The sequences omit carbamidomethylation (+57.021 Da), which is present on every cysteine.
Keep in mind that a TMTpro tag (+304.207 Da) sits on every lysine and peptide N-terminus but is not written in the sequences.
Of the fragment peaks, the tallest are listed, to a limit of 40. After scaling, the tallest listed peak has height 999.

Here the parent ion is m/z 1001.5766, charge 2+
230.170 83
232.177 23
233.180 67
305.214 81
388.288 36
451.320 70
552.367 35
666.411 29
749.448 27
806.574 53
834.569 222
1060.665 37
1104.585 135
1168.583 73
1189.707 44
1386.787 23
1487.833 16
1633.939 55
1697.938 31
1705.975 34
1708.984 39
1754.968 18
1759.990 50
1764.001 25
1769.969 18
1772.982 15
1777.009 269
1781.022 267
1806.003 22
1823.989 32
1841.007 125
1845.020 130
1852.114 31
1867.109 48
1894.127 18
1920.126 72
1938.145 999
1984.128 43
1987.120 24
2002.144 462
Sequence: PKPEEM[Oxidation]NTK
Estimated probability: 90%
Close rivals: none in contention
Mods: oxidation on M6; Formula: C69[13C]21H151N15[15N]6O26S; Bond coverage: 6 of 8; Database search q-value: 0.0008; Observed mass: 2001.139 Da; Order not fixed by the main ion series: P1-K2, P3-E4
Assignments: 451.320 is y1; 552.367 is y2; 666.411 is y3; 1168.583 is y7; 834.569 is b2; 1060.665 is b4; 1189.707 is b5; 749.448 is y4-CH4SO; 1104.585 is y7-CH4SO; 1386.787 is b7-CH4SO; 1487.833 is b8-CH4SO; 806.574 is a2; 2002.144 is prec; 305.214 is tag ion

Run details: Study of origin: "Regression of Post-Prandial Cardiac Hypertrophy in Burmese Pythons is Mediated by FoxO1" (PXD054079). Sample: Python bivittatus. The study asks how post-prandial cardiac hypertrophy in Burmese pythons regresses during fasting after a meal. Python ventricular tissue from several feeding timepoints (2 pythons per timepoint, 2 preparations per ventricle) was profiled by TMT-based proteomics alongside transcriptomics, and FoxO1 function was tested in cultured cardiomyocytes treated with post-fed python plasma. Conditions of this sample: material: heart ventricle tissue; mixed: pooled feeding timepoints (TMT multiplex). The digestion used trypsin. Instrument: Q Exactive HF-X. Peaks come from MaxQuant's processed lists, in which most multiply charged fragments are given as 1+.